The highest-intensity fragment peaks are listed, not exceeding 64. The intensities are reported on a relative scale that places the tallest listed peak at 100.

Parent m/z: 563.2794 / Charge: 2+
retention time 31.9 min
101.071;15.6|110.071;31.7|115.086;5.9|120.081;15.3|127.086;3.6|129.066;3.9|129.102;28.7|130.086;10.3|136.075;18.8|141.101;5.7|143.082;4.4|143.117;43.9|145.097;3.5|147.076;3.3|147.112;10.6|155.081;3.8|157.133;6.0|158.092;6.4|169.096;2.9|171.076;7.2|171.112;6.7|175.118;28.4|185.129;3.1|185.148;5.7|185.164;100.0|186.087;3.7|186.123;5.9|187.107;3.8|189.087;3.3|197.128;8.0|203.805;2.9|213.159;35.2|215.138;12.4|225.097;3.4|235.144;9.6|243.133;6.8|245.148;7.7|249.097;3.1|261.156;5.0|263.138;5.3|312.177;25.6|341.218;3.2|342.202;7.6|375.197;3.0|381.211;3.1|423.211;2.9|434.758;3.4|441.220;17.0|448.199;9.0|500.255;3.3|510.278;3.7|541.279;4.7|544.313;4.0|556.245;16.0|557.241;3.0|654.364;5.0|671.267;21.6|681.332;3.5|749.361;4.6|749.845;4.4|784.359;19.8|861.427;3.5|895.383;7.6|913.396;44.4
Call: VIEIDDEHR
Confidence: confident, 99%
Alternatives: none close
Mods: none
Share of listed intensity explained: 55%
Bond coverage: 7 of 8
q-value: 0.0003
From protein: 40S ribosomal protein S6 (DASC09_037600, A0AAV5QPE7)
Fragment ions: 185.16 [a2] | 913.40 [y7] | 213.16 [b2] | 110.07 [imm H] | 175.12 [y1] | 312.18 [y2] | 671.27 [y5] | 784.36 [y6] | 441.22 [y3] | 556.25 [y4] | 215.14 [IE-CO internal] | 448.20 [y7-H2O^2] | 342.20 [b3] | 895.38 [y7-H2O] | 243.13 [IE internal] | 158.09 [y1-NH3] | 423.21 [y3-H2O]

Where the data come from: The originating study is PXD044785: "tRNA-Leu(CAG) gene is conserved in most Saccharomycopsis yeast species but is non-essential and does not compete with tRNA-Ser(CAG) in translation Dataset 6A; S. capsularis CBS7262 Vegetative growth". Taxon: Saccharomycopsis capsularis. The sample: strain: CBS7262; material: cells; time: vegetative growth, 3 days; medium: YPD agar. Cleavage enzyme: trypsin. Fragmentation: HCD; instrument: Q Exactive.